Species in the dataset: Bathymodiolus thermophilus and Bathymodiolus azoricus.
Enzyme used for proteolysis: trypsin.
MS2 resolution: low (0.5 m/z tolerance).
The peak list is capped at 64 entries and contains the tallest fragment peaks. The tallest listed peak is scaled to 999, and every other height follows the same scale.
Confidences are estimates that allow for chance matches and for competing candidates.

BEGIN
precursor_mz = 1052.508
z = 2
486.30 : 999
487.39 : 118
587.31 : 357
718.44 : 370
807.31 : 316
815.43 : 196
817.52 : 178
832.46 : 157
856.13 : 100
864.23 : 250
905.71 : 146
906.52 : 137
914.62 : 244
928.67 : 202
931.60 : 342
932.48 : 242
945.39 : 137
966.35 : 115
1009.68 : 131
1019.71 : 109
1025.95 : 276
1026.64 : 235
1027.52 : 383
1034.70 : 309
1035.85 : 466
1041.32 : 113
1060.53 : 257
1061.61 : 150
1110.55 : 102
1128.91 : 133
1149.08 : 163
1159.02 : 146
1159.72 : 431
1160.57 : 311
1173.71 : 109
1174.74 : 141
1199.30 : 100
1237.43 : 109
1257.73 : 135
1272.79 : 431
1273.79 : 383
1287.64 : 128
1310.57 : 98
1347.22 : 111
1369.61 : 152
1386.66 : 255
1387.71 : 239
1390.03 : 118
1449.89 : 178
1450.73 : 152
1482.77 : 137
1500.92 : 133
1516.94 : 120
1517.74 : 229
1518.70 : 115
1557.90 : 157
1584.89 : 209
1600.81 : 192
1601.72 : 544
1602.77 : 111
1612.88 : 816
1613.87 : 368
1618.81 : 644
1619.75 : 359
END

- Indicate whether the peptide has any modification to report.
  The answer is no.

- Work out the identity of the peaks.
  {"y4+": 486.30, "y5+": 587.31, "y6+": 718.44, "y7+": 817.52, "y8+": 931.60, "y9+": 1060.53, "y10+": 1159.72, "y11+": 1272.79, "y14+": 1612.88, "y14++": 807.31, "y15++": 864.23, "b7+": 832.46, "b8+": 945.39, "b10+": 1173.71, "b11+": 1287.64, "b12+": 1386.66, "b13+": 1517.74, "b14+": 1618.81, "b7-NH3+": 815.43, "b8-NH3+": 928.67, "b9-H2O+": 1026.64, "b9-NH3+": 1027.52, "b12-NH3+": 1369.61, "b14-H2O+": 1600.81, "y16++ or y8-NH3+": 914.62, "y4+ iso1": 487.39, "y8+ iso1": 932.48, "y9+ iso1": 1061.61, "y10+ iso1": 1160.57, "y11+ iso1": 1273.79, "b12+ iso1": 1387.71, "b13+ iso1": 1518.70, "y14+ iso1": 1613.87, "b14+ iso1": 1619.75}

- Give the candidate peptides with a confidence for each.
  FETNPNELVENVMTPQNK (0.99)

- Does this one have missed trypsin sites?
  Missed cleavages: none.

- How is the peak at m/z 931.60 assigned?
  That peak, m/z 931.60, is y8+: the last 8 residues (NVMTPQNK), charge 1+.

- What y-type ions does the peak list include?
  y4, y5, y6, y7, y8, y9, y10, y11, y14 and y15.